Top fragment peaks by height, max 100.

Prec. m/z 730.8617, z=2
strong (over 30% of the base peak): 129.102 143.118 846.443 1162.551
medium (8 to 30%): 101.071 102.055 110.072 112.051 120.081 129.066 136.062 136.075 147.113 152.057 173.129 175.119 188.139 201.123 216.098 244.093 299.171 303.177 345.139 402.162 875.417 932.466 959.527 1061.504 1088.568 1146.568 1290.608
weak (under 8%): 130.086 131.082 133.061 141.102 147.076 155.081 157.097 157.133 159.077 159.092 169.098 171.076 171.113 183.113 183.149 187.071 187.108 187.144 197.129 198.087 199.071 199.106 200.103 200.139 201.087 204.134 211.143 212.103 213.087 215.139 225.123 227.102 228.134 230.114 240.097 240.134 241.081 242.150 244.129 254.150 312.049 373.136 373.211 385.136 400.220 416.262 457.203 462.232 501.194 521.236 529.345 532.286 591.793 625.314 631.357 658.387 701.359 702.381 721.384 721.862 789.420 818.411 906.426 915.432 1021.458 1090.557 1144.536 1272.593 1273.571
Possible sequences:
1. (+57.02)-LQTENC(+57.02)ELLQR: strong, 85%
PTMs: carbamidomethylation on the N-terminus and carbamidomethylation on C6
Chemical formula: C59H101N19O22S
Precursor error: -0.1 ppm
Explained intensity: 33%
Bond coverage: 10 of 10
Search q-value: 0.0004
Taxon: Mus musculus
Precursor neutral mass: 1459.709 Da
Order not fixed by the main ion series: none
What each peak is: y1 (175.119), y2 (303.177), y3 (416.262), y4 (529.345), y5 (658.387), y6 (818.411), y7 (932.466), y8 (1061.504), y9 (1162.551), y10 (1290.608), b1 (171.113), b2 (299.171), b3 (400.220), y7-NH3 (915.432), y9-H2O (1144.536), y10-H2O (1272.593), y10-NH3 (1273.571), a1 (143.118), precursor-H2O²⁺ (721.862), internal TEN (345.139), imm(Q) (101.071), imm(E) (102.055)

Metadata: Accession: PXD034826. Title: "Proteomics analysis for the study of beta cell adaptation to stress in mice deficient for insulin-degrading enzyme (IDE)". Organism: Mus musculus. The sample was digested using trypsin. Mass spectrometer used: timsTOF. These are deconvoluted peaks, so an ion of higher charge, the precursor included, can appear at its 1+ m/z.